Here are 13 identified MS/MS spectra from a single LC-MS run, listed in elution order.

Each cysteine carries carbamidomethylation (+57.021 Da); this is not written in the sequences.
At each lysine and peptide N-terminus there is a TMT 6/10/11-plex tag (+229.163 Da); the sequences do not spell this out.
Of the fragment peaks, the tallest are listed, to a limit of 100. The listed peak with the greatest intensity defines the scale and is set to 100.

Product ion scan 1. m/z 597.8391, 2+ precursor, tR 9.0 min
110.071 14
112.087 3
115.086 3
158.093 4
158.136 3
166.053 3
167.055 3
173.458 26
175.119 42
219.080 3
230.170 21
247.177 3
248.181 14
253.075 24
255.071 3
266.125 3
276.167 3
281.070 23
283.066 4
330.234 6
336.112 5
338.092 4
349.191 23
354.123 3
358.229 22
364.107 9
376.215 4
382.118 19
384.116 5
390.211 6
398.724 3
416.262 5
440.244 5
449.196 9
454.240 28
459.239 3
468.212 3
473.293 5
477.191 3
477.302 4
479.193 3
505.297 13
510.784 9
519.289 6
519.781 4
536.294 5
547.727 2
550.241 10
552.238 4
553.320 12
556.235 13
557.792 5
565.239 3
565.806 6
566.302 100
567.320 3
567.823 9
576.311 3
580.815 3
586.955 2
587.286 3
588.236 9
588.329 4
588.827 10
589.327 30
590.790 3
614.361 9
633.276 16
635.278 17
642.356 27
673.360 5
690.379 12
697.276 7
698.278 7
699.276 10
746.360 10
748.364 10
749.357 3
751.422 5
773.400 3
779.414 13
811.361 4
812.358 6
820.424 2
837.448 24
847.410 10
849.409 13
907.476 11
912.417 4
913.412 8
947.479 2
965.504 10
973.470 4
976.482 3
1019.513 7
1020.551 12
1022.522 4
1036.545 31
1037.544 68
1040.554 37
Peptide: QFHHQLR, probability 0.99
Cleavages seen: 6 of 6
What each peak is:
110.071,immonium H
112.087,immonium R-NH3
158.093,y1-NH3
175.119,y1
230.170,tag ion
330.234,a1
358.229,b1
390.211,b4 2+
416.262,y3
454.240,b5 2+
477.302,a2
505.297,b2
510.784,b6 2+
536.294,y4-NH3
553.320,y4
588.827,p-H2O 2+
589.327,p-NH3 2+
614.361,a3
642.356,b3
690.379,y5
751.422,a4
779.414,b4
820.424,y6-NH3
837.448,y6
907.476,b5
1020.551,b6

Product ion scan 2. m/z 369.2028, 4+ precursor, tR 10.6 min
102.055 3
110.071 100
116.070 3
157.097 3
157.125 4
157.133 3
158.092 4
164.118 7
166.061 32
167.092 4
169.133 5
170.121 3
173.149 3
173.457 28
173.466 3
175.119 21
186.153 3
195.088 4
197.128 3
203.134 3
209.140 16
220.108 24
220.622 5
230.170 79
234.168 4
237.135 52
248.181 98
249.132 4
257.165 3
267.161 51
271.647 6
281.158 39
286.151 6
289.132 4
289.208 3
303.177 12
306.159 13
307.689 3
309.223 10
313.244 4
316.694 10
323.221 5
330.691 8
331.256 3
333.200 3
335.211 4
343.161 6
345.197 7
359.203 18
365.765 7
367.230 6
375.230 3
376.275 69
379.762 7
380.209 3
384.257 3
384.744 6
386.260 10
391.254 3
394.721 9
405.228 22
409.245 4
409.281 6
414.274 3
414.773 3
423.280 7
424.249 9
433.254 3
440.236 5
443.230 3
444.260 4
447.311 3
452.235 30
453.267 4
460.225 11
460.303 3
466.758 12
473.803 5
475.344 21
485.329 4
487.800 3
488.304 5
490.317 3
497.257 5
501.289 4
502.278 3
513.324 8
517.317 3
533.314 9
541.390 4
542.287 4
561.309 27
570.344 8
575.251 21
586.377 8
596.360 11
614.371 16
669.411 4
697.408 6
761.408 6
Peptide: DDDKHVMR, probability 0.99
Cleavages seen: 7 of 7
What each peak is:
110.071,immonium H
158.092,y1-NH3
175.119,y1
230.170,tag ion
271.647,y4 2+
289.132,y2-NH3
306.159,y2
345.197,b1
405.228,y3
460.225,b2
466.758,b4 2+
542.287,y4
575.251,b3

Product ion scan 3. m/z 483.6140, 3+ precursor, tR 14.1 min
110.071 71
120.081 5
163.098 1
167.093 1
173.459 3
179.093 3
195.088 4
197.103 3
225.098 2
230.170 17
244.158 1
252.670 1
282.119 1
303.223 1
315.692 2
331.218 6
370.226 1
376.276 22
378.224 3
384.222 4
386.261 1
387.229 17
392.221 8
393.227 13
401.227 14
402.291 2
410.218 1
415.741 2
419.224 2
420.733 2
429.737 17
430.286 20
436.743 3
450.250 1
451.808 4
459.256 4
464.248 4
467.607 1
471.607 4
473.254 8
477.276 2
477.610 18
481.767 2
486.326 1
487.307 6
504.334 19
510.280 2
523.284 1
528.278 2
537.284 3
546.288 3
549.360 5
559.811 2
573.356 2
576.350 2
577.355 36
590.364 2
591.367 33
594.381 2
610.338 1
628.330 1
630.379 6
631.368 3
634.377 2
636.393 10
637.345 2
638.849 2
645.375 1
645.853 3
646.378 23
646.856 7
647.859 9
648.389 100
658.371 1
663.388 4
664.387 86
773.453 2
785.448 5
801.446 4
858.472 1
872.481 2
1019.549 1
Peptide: TVFSHGSQK, probability 0.99
Cleavages seen: 8 of 8
What each peak is:
110.071,immonium H
120.081,immonium F
167.093,int(HG-CO)
195.088,int(HG)
197.103,int(SH-CO)
225.098,int(SH)
230.170,tag ion
244.158,y2-NH3 2+
252.670,y2 2+
282.119,int(SHG)
303.223,a1
315.692,y4-H2O 2+
331.218,b1
376.276,y1
384.222,y5-H2O 2+
392.221,b5-H2O 2+
393.227,y5 2+
401.227,b5 2+
402.291,a2
420.733,b6-H2O 2+
429.737,b6 2+
430.286,b2
436.743,y6 2+
464.248,b7-H2O 2+
473.254,b7 2+
477.610,p-H2O 3+
486.326,y2-H2O
487.307,y2-NH3
504.334,y2
510.280,y7 2+
528.278,b8-H2O 2+
537.284,b8 2+
549.360,a3
559.811,y8 2+
573.356,y3-H2O
577.355,b3
591.367,y3
630.379,y4-H2O
631.368,y4-NH3
636.393,a4
646.378,b4-H2O
648.389,y4
664.387,b4
773.453,a5
785.448,y5
801.446,b5
858.472,b6
872.481,y6
1019.549,y7

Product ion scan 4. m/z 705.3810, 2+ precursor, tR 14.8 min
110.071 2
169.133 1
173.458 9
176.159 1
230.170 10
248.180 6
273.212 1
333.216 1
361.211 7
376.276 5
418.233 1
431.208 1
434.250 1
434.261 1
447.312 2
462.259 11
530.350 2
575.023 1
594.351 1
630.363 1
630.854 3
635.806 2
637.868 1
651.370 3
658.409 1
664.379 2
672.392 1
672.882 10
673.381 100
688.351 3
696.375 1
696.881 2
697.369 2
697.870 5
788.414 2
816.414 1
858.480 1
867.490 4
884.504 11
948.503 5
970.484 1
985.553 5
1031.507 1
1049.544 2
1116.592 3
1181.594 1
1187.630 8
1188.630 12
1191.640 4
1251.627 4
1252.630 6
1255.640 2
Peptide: MTPEQM[Oxidation]AK, probability 0.99
Cleavages seen: 6 of 7
What each peak is:
230.170,tag ion
333.216,a1
361.211,b1
376.276,y1
434.261,a2
447.312,y2
462.259,b2
530.350,y3-CH4SO
594.351,y3
658.409,y4-CH4SO
673.381,p-CH4SO 2+
688.351,b4
696.375,p-H2O 2+
696.881,p-H2O 2+ iso1
788.414,a5
816.414,b5
884.504,y6-CH4SO
948.503,y6
970.484,b7-CH4SO
985.553,y7-CH4SO
1049.544,y7

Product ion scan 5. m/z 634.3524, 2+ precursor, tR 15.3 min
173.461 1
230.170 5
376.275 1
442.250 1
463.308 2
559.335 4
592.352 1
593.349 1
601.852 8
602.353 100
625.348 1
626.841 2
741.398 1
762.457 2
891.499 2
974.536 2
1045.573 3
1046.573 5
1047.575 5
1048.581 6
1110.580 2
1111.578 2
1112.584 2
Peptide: M[Oxidation]EGLESK, probability 0.90
Cleavages seen: 5 of 6
What each peak is:
230.170,tag ion
376.275,y1
442.250,b2-CH4SO
463.308,y2
592.352,y3
602.353,p-CH4SO 2+
625.348,p-H2O 2+
741.398,b5-CH4SO
762.457,y5
891.499,y6

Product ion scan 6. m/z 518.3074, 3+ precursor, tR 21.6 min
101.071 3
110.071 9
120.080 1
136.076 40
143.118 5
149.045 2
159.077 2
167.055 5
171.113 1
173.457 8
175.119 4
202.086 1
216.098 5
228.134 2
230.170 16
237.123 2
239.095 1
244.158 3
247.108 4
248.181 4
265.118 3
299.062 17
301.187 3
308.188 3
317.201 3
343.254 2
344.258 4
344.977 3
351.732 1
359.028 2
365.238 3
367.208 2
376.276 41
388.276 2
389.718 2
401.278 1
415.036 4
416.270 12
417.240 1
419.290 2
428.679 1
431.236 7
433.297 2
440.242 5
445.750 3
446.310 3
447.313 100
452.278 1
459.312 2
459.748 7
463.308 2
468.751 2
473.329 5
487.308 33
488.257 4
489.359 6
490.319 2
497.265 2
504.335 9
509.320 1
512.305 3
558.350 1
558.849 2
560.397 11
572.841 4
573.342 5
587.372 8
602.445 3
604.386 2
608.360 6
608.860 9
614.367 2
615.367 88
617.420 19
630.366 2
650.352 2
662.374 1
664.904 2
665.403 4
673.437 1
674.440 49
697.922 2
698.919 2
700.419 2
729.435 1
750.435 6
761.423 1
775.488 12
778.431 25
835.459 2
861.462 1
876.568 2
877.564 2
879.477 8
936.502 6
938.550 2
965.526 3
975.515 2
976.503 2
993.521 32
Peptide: SVAQYTGGIAK, probability 0.99
Cleavages seen: 10 of 10
What each peak is:
101.071,immonium Q
136.076,immonium Y
143.118,int(VA-CO)
159.077,int(TG)
171.113,int(VA)
216.098,int(TGG)
228.134,int(GGI)
230.170,tag ion
237.123,int(YT-CO)
247.108,int(YT-H2O)
265.118,int(YT)
317.201,b1
376.276,y1
388.276,a2
416.270,b2
447.313,y2
459.312,a3
487.308,b3
512.305,p-H2O 3+
560.397,y3
587.372,a4
615.367,b4
617.420,y4
674.440,y5
750.435,a5
775.488,y6
778.431,b5
861.462,b6-H2O
879.477,b6
936.502,b7
938.550,y7
965.526,a8
975.515,b8-H2O
976.503,b8-NH3
993.521,b8

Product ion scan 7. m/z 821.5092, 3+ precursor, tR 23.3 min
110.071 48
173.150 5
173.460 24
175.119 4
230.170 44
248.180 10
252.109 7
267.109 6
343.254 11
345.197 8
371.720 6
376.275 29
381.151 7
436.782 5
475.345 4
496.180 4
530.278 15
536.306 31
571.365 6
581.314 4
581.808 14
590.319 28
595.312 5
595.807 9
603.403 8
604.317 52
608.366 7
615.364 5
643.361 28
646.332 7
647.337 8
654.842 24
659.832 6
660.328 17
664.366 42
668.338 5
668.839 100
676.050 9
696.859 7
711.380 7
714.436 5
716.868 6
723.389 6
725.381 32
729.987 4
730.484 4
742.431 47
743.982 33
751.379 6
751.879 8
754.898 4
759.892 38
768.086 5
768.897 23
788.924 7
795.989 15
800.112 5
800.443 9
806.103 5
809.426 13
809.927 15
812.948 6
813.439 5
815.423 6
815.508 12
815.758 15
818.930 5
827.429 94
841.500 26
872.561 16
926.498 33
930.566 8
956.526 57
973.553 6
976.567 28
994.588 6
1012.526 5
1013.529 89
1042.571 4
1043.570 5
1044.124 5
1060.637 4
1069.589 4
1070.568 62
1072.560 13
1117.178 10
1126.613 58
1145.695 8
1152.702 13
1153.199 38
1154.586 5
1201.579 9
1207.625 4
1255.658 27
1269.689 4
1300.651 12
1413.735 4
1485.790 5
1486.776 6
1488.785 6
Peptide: LGKDSGLKPFEQVK, probability 0.90
Cleavages seen: 6 of 13
What each peak is:
230.170,tag ion
343.254,b1
376.275,y1
436.782,b4 2+
475.345,y2
603.403,y3
714.436,y4-H2O
743.982,b8 2+
795.989,y10 2+
815.508,p-H2O 3+
872.561,b4
930.566,b11 2+
976.567,y6
994.588,b12 2+
1044.124,b13 2+
1060.637,y13 2+

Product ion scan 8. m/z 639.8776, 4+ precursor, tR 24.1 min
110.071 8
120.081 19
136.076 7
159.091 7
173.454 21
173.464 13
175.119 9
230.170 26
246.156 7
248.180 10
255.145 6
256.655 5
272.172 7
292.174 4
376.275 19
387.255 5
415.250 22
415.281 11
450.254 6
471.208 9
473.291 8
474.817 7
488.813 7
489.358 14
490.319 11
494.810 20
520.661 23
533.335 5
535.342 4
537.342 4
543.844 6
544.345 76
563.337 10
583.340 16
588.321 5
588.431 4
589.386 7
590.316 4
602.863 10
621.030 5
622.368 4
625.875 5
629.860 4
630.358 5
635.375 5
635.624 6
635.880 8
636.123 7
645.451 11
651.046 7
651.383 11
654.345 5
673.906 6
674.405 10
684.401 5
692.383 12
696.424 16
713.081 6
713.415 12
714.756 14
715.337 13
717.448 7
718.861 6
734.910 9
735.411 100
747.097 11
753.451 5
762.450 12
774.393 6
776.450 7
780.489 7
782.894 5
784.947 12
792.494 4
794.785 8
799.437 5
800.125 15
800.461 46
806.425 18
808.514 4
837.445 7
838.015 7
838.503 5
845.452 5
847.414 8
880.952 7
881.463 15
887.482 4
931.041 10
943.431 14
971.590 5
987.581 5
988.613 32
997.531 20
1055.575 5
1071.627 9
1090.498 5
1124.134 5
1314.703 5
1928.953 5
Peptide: GQPALWDKDVPVYKPR, probability 0.99
Cleavages seen: 9 of 15
What each peak is:
136.076,immonium Y
159.091,immonium W
175.119,y1
230.170,tag ion
255.145,y2-NH3
272.172,y2
387.255,a2
415.250,b2
473.291,int(DK)
494.810,y6 2+
520.661,y9 3+
544.345,y7 2+
583.340,b4
588.321,int(DKD)
621.030,y11 3+
635.375,p-H2O 4+
635.624,p-NH3 4+
635.880,p-NH3 4+ iso1
696.424,b5
714.756,y14 3+
717.448,int(PVYK)
735.411,b9 2+
762.450,b14 3+
774.393,int(WDKD)
780.489,y9 2+
784.947,b10 2+
792.494,y4
931.041,y11 2+
971.590,y6-NH3
987.581,y12 2+
988.613,y6
997.531,b7
1071.627,y14 2+

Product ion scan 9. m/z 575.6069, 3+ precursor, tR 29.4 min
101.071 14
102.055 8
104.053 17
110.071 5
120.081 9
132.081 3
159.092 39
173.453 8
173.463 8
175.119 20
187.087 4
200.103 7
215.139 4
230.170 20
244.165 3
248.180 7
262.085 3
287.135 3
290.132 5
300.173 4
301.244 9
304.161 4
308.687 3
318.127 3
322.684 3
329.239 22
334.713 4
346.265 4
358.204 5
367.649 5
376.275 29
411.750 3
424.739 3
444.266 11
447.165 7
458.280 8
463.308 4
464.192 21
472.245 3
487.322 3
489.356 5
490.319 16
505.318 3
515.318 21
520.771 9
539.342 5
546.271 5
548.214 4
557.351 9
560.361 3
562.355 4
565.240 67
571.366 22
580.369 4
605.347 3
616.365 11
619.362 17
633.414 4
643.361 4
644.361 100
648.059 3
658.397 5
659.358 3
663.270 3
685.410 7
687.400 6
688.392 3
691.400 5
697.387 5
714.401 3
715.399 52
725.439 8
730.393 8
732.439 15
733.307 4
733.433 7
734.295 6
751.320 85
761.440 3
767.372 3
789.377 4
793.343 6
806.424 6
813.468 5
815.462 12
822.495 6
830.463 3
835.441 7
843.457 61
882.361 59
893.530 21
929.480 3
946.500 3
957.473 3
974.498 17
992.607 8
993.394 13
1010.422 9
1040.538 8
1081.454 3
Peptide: VWEAQMWTCER, probability 0.99
Cleavages seen: 10 of 10
What each peak is:
101.071,immonium Q
102.055,immonium E
104.053,immonium M
159.092,immonium W
175.119,y1
200.103,int(AQ)
230.170,tag ion
262.085,int(TC)
287.135,y2-NH3
290.132,int(MW-CO)
301.244,a1
304.161,y2
318.127,int(MW)
329.239,b1
367.649,y5-NH3 2+
447.165,y3-NH3
464.192,y3
487.322,a2
515.318,b2
548.214,y4-NH3
565.240,y4
616.365,a3
644.361,b3
687.400,a4
697.387,b4-H2O
715.399,b4
733.307,y5-H2O
734.295,y5-NH3
751.320,y5
815.462,a5
843.457,b5
882.361,y6
946.500,a6
957.473,b6-NH3
974.498,b6
993.394,y7-NH3
1010.422,y7
1081.454,y8

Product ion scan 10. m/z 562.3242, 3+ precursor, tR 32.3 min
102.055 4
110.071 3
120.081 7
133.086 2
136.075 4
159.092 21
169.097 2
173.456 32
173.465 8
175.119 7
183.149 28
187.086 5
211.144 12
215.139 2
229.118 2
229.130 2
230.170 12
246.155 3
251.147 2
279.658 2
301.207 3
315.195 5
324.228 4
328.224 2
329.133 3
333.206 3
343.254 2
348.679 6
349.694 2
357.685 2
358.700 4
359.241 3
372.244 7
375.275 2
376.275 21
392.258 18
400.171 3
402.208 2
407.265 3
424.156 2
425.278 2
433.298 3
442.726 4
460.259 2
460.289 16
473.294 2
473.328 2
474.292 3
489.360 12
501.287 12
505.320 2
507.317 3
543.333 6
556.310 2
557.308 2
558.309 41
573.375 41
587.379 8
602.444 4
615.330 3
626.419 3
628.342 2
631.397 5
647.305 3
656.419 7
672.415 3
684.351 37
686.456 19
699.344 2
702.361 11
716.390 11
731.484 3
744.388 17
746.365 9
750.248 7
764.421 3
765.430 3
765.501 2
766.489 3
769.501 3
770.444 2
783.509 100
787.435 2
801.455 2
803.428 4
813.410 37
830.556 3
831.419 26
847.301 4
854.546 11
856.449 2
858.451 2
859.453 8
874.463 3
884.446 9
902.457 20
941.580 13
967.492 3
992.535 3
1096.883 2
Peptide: AAEGWSAPILTLAR, probability 0.99
Cleavages seen: 13 of 13
What each peak is:
102.055,immonium E
159.092,immonium W
169.097,int(AP)
175.119,y1
183.149,int(PI-CO)
211.144,int(PI)
215.139,int(LT)
229.130,y2-NH3
230.170,tag ion
246.155,y2
301.207,b1
324.228,int(PIL)
328.224,int(ILT)
359.241,y3
372.244,b2
392.258,y7 2+
425.278,int(PILT)
460.289,y4
473.294,a3
501.287,b3
558.309,b4
573.375,y5
686.456,y6
716.390,a5
744.388,b5
765.501,y7-H2O
766.489,y7-NH3
783.509,y7
803.428,a6
813.410,b6-H2O
831.419,b6
854.546,y8
874.463,a7
884.446,b7-H2O
902.457,b7
941.580,y9

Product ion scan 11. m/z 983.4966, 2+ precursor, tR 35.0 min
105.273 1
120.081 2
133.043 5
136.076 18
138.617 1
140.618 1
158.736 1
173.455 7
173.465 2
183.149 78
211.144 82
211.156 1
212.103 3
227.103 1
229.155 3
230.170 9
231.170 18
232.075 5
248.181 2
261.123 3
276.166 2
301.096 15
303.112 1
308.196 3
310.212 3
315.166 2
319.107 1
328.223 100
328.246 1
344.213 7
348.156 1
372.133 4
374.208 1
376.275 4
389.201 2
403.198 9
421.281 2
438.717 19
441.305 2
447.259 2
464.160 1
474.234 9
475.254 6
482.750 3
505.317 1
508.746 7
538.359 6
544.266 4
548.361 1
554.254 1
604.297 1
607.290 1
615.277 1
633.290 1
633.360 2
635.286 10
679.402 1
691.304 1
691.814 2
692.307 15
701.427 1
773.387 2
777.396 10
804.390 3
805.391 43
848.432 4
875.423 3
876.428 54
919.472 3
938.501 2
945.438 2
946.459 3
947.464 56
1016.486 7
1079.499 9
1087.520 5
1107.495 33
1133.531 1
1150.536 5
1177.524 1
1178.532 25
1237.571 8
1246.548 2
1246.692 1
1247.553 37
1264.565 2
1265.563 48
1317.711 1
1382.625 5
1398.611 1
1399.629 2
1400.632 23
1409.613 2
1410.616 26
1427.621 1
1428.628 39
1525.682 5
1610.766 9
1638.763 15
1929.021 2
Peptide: NMCGLAACASYPIPLV, probability 0.99
Cleavages seen: 14 of 15
What each peak is:
133.043,immonium C(cam)
136.076,immonium Y
183.149,int(PI-CO)
211.144,int(PI)
230.170,tag ion
231.170,y2
232.075,int(AC)
261.123,int(YP)
301.096,int(CAS-H2O)
303.112,int(AAC)
308.196,int(PIP)
310.212,y3-H2O
319.107,int(CAS)
328.223,y3
344.213,b1
348.156,int(SYP)
374.208,int(YPI)
421.281,int(PIPL)
441.305,y4
447.259,a2
475.254,b2
538.359,y5
607.290,a3
635.286,b3
692.307,b4
701.427,y6
777.396,a5
805.391,b5
848.432,a6
876.428,b6
919.472,a7
947.464,b7
1079.499,a8
1107.495,b8
1150.536,a9
1178.532,b9
1237.571,a10
1247.553,b10-H2O
1265.563,b10
1400.632,a11
1410.616,b11-H2O
1428.628,b11
1525.682,b12
1610.766,a13
1638.763,b13

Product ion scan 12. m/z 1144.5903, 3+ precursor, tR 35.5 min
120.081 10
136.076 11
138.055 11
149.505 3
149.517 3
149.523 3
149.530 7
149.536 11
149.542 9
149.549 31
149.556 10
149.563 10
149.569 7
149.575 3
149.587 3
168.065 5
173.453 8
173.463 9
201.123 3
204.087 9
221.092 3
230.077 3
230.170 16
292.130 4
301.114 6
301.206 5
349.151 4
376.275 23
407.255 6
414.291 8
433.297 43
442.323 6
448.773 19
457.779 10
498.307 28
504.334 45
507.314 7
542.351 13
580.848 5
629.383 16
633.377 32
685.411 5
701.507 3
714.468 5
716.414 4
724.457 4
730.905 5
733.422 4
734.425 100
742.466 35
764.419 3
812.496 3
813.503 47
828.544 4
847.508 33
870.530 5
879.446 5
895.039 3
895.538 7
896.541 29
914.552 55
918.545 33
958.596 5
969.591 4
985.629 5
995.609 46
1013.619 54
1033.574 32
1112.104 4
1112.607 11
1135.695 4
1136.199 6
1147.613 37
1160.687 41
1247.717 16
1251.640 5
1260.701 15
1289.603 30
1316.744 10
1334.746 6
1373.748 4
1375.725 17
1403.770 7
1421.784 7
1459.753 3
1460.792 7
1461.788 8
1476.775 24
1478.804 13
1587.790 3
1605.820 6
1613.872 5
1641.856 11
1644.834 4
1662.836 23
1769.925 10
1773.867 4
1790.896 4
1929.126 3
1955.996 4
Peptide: ALQSLATVFSSSGYQGETDLNDAITEAGK, probability 0.99
Cleavages seen: 28 of 28
What each peak is:
120.081,immonium F
136.076,immonium Y
201.123,int(SL)
221.092,int(GY)
230.077,int(ND)
230.170,tag ion
292.130,int(YQ)
301.114,int(NDA)
301.206,b1
349.151,int(GYQ)
376.275,y1
414.291,b2
433.297,y2
504.334,y3
542.351,b3
629.383,b4
633.377,y4
714.468,a5
716.414,y5-H2O
724.457,b5-H2O
734.425,y5
742.466,b5
813.503,b6
847.508,y6
896.541,b7-H2O
914.552,b7
918.545,y7
985.629,a8
995.609,b8-H2O
1013.619,b8
1033.574,y8
1147.613,y9
1160.687,b9
1247.717,b10
1260.701,y10
1316.744,b11-H2O
1334.746,b11
1375.725,y11
1403.770,b12-H2O
1421.784,b12
1459.753,y12-NH3
1460.792,b13-H2O
1461.788,b13-NH3
1476.775,y12
1478.804,b13
1605.820,y13
1613.872,a14
1641.856,b14
1644.834,y14-H2O
1662.836,y14
1769.925,b15
1773.867,y15-NH3
1790.896,y15
1955.996,b17

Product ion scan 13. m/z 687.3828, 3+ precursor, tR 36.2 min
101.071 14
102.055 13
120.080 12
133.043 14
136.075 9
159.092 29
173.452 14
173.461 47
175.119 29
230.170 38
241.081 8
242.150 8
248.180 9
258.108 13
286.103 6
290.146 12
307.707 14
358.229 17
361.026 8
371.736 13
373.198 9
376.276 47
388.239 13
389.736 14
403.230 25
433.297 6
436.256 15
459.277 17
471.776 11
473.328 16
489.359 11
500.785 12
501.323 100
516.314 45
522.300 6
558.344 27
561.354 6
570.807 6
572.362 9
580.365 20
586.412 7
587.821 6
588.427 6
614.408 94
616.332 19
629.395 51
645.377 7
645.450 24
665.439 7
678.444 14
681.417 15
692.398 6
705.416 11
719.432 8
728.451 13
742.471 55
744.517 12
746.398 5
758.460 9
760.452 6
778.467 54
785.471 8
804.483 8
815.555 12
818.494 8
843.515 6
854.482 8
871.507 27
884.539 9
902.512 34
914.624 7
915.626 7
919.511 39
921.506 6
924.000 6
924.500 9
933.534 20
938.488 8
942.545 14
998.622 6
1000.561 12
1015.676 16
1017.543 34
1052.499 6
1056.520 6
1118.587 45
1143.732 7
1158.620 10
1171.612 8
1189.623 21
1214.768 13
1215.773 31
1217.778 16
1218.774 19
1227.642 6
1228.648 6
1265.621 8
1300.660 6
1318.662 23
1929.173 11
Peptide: SALLQEATDCLILLDR, probability 0.99
Cleavages seen: 14 of 15
What each peak is:
101.071,immonium Q
102.055,immonium E
133.043,immonium C(cam)
175.119,y1
230.170,tag ion
290.146,y2
388.239,b2
403.230,y3
473.328,a3
501.323,b3
516.314,y4
586.412,a4
614.408,b4
629.395,y5
742.471,b5
843.515,a6
854.482,b6-NH3
871.507,b6
902.512,y7
942.545,b7
1017.543,y8
1118.587,y9
1158.620,b9
1171.612,y10-H2O
1189.623,y10
1318.662,b10

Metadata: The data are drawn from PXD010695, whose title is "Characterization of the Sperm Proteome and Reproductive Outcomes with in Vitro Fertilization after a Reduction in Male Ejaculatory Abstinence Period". The material is from Homo sapiens. The sample: material: sperm from semen; clinical group: normal. Digest: trypsin. For these measurements the instrument was Orbitrap Fusion and fragmentation was done by HCD.